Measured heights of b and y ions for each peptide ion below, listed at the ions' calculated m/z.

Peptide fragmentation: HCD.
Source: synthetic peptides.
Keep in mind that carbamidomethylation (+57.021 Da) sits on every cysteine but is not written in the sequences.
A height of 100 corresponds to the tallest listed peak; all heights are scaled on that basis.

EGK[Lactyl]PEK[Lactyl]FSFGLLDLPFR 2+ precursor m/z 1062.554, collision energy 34
(175.119 68) y1
(387.187 74) b3
(419.240 51) y3
(532.324 100) y4
(647.351 17) y5
(930.541 45) y8
(1077.609 26) y9
(1164.641 70) y10
(1311.710 61) y11
(1737.921 55) y14

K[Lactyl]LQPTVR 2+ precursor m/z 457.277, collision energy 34
(175.119 95) y1
(274.187 50) y2
(314.207 21) b2
(375.235 9) y3
(442.266 13) b3
(472.288 100) y4
(600.346 71) y5
(713.430 41) y6

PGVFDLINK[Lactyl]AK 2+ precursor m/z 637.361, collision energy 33
(147.113 12) y1
(155.081 100) b2
(218.150 10) y2
(254.150 58) b3
(401.218 9) b4
(418.266 19) y3
(516.245 17) b5
(528.790 4) b9++
(532.309 35) y4
(629.329 4) b6
(645.393 26) y5
(742.413 2) b7
(758.477 35) y6
(856.456 3) b8
(873.504 45) y7
(1020.572 65) y8
(1056.572 2) b9
(1119.641 12) y9
(1176.662 31) y10

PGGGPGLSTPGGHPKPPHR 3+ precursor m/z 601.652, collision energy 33
(155.081 30) b2
(175.119 24) y1
(212.103 27) b3
(253.645 6) y4++
(269.124 44) b4
(312.178 2) y2
(317.693 2) y5++
(366.177 4) b5
(366.219 9) y6++
(409.231 6) y3
(423.199 8) b6
(434.749 5) y7++
(506.283 93) y4
(536.283 13) b7
(536.762 6) b13++
(540.297 48) y10++
(590.820 13) y11++
(634.336 37) y12++
(649.336 4) b15++
(690.878 14) y13++
(719.389 11) y14++
(724.362 5) b9
(731.431 100) y6
(746.389 2) b17++
(767.916 38) y15++
(796.426 13) y16++
(814.918 3) b18++
(824.937 16) y17++
(853.448 36) y18++
(868.490 2) y7
(925.511 3) y8
(935.458 10) b12
(982.533 6) y9
(1072.517 16) b13
(1079.586 41) y10
(1180.633 7) y11
(1267.665 13) y12

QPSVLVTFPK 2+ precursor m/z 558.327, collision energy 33
(147.113 21) y1
(226.119 3) b2
(244.166 100) y2
(391.234 20) y3
(492.282 23) y4
(591.350 32) y5
(704.434 49) y6
(803.503 5) y7
(890.535 23) y8

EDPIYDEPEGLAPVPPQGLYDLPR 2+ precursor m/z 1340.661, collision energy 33
(175.119 6) y1
(245.077 5) b2
(272.172 16) y2
(342.130 11) b3
(385.256 33) y3
(455.214 7) b4
(618.277 10) b5
(663.346 9) y5
(733.304 6) b6
(862.346 13) b7
(1155.616 100) y10
(1351.737 63) y12
(1422.774 27) y13
(1592.880 11) y15
(1818.975 9) y17